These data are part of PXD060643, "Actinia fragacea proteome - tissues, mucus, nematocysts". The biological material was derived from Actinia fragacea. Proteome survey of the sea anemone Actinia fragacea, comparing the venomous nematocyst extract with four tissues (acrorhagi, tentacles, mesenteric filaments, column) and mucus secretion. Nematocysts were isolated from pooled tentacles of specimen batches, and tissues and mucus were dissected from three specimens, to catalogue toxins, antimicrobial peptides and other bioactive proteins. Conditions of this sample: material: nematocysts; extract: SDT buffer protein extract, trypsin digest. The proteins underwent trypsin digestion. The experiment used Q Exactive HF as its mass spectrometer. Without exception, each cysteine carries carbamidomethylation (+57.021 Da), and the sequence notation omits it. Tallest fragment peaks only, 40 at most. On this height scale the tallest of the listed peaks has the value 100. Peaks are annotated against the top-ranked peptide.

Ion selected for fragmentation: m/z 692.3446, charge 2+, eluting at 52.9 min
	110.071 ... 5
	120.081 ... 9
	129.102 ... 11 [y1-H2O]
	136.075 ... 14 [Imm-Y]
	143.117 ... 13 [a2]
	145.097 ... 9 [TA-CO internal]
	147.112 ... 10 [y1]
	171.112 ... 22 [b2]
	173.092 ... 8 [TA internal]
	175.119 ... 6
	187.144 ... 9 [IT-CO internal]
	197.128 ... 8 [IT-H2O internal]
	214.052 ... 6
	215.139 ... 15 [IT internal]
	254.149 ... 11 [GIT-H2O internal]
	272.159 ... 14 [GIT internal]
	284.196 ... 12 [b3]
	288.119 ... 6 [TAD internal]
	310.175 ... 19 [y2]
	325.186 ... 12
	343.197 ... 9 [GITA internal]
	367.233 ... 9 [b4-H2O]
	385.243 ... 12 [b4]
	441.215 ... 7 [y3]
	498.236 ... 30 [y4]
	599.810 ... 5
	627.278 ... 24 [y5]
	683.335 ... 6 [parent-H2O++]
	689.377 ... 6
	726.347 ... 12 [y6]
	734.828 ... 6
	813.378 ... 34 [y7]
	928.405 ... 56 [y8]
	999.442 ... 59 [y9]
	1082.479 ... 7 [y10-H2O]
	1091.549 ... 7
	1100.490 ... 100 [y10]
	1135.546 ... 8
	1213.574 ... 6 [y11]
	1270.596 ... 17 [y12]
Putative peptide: LGITADSVEGMYK - 99%
Monoisotopic mass: 1382.6752 Da
Precursor error: -0.4 ppm
Bond coverage: 12 of 12
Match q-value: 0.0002
Order not shown by the fragments: none